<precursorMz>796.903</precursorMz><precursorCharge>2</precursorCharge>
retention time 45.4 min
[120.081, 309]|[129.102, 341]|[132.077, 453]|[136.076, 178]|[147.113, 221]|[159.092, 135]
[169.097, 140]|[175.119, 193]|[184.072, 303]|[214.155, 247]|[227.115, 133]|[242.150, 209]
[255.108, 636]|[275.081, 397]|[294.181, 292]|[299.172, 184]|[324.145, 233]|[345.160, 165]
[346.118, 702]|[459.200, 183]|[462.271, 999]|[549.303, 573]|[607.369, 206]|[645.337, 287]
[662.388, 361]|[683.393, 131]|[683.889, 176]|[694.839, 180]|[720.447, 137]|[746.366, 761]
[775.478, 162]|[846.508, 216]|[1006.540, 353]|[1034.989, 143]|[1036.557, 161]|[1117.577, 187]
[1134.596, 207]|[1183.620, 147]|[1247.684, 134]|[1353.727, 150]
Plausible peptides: {"(+57.02)-GC(+57.02)ALQC(+57.02)AILSPAFK": "probable, 90%"}
Modifications: carbamidomethylation on the N-terminus, carbamidomethylation on C2 and carbamidomethylation on C6; Molecular formula: C69H113N19O20S2; Monoisotopic mass: 1591.7851 Da; Explained intensity: 56%; Backbone bonds with an ion: 11 of 13; Measured neutral mass: 1591.791 Da; Order not fixed by the main ion series: G1-C2, P11-A12
Labelled peaks:
147.113: y1
294.181: y2
462.271: y4
549.303: y5
662.388: y6
775.478: y7
846.508: y8
1006.540: y9
1134.596: y10
1247.684: y11
275.081: b2
346.118: b3
459.200: b4
129.102: y1-H2O
1117.577: y10-NH3
169.097: int(PA)
214.155: int(LQ-CO)
242.150: int(LQ)
345.160: int(C(+57.02)AL)
120.081: immonium F

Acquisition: The sample analysed here came from Homo sapiens. Conditions of this sample: strain: HEK293T; material: cells; treatment: paclitaxel (mitotic arrest); time: mitosis; medium: DMEM with 10% fetal bovine serum; extract: anti-FLAG immunoprecipitation, in-gel digest. Protein cleavage by trypsin. The spectra come from Q Exactive HF, and fragmentation was by HCD.